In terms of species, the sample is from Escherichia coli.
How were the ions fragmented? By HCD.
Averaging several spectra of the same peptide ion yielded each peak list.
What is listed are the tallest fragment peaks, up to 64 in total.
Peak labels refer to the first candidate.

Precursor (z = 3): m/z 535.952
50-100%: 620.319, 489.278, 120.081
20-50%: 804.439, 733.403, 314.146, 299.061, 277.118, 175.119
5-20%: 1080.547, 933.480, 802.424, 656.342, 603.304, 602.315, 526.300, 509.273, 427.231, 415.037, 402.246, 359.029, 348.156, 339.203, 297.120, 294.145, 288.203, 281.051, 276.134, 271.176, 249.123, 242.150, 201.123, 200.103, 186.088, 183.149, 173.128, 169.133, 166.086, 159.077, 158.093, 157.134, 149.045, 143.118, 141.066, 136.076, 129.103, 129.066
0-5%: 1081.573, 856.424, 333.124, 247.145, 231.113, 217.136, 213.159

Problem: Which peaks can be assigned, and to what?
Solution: 175.119 = y1 | 288.203 = y2 | 402.246 = y3 | 489.278 = y4 | 620.319 = y5 | 733.403 = y6 | 804.439 = y7 | 933.480 = y8 | 1080.547 = y9 | 186.088 = b2 | 314.146 = b3 | 427.231 = b4 | 526.300 = b5 | 271.176 = y2-17 | 602.315 = y5-18 | 297.120 = b3-17 | 509.273 = b5-17 | 656.342 = b6-17 | 856.424 = b8-17 | 158.093 = a2 | 200.103 = int(AQ) | 213.159 = int(IV) | 242.150 = int(QI) | 247.145 = int(VF) | 249.123 = int(FE-28) | 277.118 = int(FE) | 333.124 = int(MSN) | 348.156 = int(FEA) | 120.081 = Imm-F

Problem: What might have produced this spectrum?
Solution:
1. NAQIVFEALMSNLR	99%